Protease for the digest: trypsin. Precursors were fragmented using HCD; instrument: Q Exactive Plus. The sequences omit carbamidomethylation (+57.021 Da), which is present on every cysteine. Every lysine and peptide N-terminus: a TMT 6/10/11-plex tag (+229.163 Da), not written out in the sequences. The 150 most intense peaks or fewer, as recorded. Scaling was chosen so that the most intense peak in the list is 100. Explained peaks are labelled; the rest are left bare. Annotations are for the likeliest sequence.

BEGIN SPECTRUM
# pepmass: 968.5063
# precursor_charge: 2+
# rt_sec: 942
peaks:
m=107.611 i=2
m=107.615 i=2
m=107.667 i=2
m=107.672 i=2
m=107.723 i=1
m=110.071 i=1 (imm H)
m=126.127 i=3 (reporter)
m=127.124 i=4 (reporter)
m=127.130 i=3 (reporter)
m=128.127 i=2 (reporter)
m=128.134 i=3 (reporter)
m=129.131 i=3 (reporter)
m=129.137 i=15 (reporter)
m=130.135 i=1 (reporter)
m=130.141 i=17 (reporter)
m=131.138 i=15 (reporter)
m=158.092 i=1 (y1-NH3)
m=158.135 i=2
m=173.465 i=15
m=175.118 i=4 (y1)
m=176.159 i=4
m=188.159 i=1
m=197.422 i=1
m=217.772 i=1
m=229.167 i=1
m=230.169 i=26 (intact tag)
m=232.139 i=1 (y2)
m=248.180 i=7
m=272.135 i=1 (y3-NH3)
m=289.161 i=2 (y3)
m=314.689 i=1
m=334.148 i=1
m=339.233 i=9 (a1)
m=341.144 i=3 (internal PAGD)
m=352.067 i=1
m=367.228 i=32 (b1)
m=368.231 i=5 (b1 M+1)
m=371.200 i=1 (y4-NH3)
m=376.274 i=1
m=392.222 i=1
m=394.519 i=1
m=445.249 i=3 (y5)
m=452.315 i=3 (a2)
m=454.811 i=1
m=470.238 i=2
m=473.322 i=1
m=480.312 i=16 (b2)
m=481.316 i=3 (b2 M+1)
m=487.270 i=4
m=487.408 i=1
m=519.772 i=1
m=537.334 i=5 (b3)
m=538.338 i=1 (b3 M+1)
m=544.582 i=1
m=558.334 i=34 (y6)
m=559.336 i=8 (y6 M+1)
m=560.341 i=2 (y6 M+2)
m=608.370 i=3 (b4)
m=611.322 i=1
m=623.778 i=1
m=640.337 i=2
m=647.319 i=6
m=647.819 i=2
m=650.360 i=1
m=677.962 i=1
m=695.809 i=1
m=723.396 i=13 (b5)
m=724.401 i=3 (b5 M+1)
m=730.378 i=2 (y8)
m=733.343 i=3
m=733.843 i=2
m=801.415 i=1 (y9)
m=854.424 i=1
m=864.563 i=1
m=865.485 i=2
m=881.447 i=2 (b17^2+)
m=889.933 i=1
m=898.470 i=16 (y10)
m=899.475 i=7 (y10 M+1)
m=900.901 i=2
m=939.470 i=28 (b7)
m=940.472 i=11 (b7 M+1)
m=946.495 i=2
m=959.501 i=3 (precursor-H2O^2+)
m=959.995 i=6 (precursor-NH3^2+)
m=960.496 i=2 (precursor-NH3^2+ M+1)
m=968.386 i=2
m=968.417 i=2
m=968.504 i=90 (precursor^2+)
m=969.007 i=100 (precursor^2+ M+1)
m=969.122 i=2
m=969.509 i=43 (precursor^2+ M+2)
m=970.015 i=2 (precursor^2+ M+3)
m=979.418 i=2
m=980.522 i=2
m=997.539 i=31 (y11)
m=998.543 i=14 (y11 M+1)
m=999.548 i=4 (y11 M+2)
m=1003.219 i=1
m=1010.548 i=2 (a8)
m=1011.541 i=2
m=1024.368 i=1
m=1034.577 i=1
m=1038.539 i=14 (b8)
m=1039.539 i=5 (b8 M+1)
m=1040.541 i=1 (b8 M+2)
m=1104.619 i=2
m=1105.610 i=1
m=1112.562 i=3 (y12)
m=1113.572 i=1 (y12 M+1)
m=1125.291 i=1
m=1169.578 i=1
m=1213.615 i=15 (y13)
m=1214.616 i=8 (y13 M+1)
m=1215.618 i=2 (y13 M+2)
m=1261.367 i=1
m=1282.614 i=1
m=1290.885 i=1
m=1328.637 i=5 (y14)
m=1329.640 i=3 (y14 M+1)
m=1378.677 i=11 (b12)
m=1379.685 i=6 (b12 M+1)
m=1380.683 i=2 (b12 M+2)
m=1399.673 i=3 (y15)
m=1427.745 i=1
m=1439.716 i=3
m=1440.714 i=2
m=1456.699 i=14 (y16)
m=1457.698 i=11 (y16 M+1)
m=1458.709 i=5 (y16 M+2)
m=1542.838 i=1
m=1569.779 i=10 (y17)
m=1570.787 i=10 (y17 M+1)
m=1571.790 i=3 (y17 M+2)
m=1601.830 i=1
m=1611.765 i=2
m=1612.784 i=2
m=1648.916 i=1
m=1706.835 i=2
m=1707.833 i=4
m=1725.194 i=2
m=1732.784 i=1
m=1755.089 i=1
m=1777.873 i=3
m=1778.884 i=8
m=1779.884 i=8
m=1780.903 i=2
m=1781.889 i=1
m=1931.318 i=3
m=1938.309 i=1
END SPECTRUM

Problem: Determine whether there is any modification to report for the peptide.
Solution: Modifications to report: none.

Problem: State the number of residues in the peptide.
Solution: Length: 18 residues.

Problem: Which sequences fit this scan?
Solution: HIGADTDVPAGDIGVGGR
Assignment confidence: confident, 99%

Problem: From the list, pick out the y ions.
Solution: y1, y2, y3, y5, y6, y8, y9, y10, y11, y12, y13, y14, y15, y16 and y17.